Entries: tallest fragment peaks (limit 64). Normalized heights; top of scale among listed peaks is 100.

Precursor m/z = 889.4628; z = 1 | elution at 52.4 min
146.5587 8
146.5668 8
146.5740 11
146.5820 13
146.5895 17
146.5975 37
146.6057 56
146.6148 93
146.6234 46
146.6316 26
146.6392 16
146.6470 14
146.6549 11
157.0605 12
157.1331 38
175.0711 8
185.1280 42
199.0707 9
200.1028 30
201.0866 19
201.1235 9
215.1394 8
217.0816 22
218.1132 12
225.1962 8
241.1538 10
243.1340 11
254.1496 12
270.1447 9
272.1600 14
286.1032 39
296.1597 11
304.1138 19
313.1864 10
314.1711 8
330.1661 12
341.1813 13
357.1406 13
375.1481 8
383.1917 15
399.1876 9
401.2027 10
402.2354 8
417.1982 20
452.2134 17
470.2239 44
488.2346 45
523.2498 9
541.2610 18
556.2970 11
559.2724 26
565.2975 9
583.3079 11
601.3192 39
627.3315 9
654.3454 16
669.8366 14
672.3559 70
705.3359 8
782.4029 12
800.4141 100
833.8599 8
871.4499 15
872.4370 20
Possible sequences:
1. ALSSELAQA | high
Mass error: +0.3 ppm
Matched intensity: 50%
Cleavages seen: 6 of 8
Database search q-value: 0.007
Neutral mass: 888.456 Da
Peak identities:
a2: 157.1331
b2: 185.1280
y2-H2O: 200.1028
y2: 218.1132
b3: 272.1600
internal SSE-H2O: 286.1032
internal ELA-H2O: 296.1597
internal SSE: 304.1138
internal LAQ: 313.1864
internal ELA: 314.1711
internal SEL: 330.1661
b4-H2O: 341.1813
internal SELA: 401.2027
y4: 402.2354
internal LSSE: 417.1982
b5-H2O: 470.2239
b5: 488.2346
b6-H2O: 583.3079
b6: 601.3192
b7-H2O: 654.3454
b7: 672.3559
y7: 705.3359
b8-H2O: 782.4029
b8: 800.4141
precursor-H2O: 871.4499
precursor-NH3: 872.4370

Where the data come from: The biological source of the sample is Homo sapiens. Sample details: run type: fraction series; strain: SK-N-MC expressing HLA-A*02:01; material: cells; health: Ewing sarcoma; treatment: interferon gamma; dose: 100 IU/mL; time: 24 h; extract: HLA class I peptides (bb7.2 immunoprecipitation); fraction: 4. These are peptides measured without any protease digest. Spectra were acquired by HCD fragmentation; the instrument was Orbitrap Fusion.